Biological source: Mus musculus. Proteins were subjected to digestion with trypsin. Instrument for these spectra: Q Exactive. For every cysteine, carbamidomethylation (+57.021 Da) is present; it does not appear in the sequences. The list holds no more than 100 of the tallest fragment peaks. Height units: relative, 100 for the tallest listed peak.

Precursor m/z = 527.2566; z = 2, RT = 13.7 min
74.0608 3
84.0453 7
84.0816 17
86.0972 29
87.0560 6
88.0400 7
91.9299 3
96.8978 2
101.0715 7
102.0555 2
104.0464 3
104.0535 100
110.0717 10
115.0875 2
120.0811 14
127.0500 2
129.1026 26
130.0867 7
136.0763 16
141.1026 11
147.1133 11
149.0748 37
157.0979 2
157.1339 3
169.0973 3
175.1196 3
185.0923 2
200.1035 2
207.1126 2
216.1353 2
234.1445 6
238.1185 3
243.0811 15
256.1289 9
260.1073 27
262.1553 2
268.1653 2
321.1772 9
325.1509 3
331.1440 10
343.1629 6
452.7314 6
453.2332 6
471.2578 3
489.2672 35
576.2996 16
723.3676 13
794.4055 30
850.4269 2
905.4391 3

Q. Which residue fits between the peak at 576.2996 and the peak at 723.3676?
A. It works out to 147.0680, which fits phenylalanine (F) (residue mass 147.0684).

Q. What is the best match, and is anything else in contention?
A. MQAFSPASSK
Conf.: 99%

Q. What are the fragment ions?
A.
104.0535,imm M
489.2672,y(5)
794.4055,y(8)
260.1073,b(2)
129.1026,y(1)-18
84.0816,imm K-17
576.2996,y(6)
243.0811,b(2)-17
120.0811,imm F
723.3676,y(7)
141.1026,internal PA-28
147.1133,y(1)
331.1440,b(3)
256.1289,internal SPA
321.1772,y(3)
101.0715,imm Q
130.0867,y(1)-17
84.0453,imm Q-17
234.1445,y(2)
453.2332,y(9)-18^2 13C
452.7314,y(9)-18^2
343.1629,internal SPAS
238.1185,internal SPA-18
471.2578,y(5)-18
169.0973,internal PA
905.4391,y(9)-17
157.0979,internal SP-28
185.0923,internal SP
200.1035,internal QA
216.1353,y(2)-18

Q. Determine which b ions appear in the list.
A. b2 and b3.

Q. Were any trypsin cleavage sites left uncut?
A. None were missed.

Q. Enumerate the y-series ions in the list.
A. y1, y2, y3, y5, y6, y7 and y8.